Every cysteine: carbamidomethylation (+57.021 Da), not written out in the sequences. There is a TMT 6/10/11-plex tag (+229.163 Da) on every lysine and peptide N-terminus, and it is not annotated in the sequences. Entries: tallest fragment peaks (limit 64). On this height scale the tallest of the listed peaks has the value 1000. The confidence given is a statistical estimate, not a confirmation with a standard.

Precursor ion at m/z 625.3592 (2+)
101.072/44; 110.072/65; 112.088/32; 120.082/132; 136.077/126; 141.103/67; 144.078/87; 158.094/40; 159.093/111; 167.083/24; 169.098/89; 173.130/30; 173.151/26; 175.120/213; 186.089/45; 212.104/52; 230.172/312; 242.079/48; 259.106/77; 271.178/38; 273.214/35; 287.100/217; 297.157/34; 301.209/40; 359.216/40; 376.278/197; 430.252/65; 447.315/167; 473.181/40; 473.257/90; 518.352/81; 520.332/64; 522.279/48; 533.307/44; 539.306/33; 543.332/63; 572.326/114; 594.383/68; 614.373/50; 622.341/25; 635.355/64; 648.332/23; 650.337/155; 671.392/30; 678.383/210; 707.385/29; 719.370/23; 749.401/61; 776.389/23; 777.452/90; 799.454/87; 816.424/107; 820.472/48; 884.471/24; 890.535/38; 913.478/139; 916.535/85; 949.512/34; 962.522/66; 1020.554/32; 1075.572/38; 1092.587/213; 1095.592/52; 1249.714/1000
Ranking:
* AEIAGQYLR (high, 99%)
Modifications: only the fixed ones
Formula: C53[13C]4H93N14[15N]O16
Monoisotopic mass: 1248.7029 Da
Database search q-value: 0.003
Source protein: Single-stranded DNA-binding protein (ssb, P59927)
Specificity: one end was not made by the enzyme
Residues whose order the peaks leave open: none
Labelled peaks:
y1: 175.120
y6: 707.385
y7: 820.472
y8: 949.512
b1: 301.209
b2: 430.252
b3: 543.332
b4: 614.373
b5: 671.392
b6: 799.454
b7: 962.522
y1-NH3: 158.094
y2-NH3: 271.178
a1: 273.214
p: 1249.714
immonium Q: 101.072
immonium R-NH3: 112.088
immonium Y: 136.077
tag ion: 230.172

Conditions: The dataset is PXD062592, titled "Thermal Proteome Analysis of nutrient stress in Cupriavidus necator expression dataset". The origin of the sample is Cupriavidus necator H16. The digestion used trypsin. For these measurements the instrument was Q Exactive. Fragments with a clear isotope pattern were recalculated as singly charged ions.